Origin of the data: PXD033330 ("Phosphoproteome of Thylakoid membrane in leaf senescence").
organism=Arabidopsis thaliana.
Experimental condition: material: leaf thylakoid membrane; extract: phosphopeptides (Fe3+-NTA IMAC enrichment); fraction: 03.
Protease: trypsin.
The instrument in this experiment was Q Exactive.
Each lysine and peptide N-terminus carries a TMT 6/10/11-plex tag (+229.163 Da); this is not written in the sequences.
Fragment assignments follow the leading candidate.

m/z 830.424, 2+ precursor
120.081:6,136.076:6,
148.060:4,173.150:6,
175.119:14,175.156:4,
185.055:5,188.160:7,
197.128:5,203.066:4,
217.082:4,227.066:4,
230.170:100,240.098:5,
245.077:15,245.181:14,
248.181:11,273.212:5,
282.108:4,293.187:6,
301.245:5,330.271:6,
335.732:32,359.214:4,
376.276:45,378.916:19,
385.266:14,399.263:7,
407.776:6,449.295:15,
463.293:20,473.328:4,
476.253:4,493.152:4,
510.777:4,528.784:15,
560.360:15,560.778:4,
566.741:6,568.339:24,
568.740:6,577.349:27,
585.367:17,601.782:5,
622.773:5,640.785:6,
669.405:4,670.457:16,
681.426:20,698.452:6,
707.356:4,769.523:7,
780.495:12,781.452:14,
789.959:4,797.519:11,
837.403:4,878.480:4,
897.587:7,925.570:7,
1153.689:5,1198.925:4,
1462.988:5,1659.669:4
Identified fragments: 148.060 [y1 +E], 585.367 [b3 +RAQ], 698.452 [b4 +I], 797.519 [b5 +V], 925.570 [b6 +Q], 463.293 [b6^2+], 1153.689 [b8 +LD], 577.349 [b8^2+], 245.077 [y2-H2O], 568.339 [b3-NH3], 681.426 [b4-NH3], 780.495 [b5-NH3], 670.457 [a4], 769.523 [a5], 897.587 [a6], 230.170 [whole tag]
Candidates, best first:
- RAQIVQLDEDDE (99%)
Chemical formula: C66[13C]4H115N18[15N]O27 | Matched intensity: 44% | Backbone bonds with an ion: 6 of 11 | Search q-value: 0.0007 | Order not shown by the fragments: R1-Q3, L7-D8, E9-D11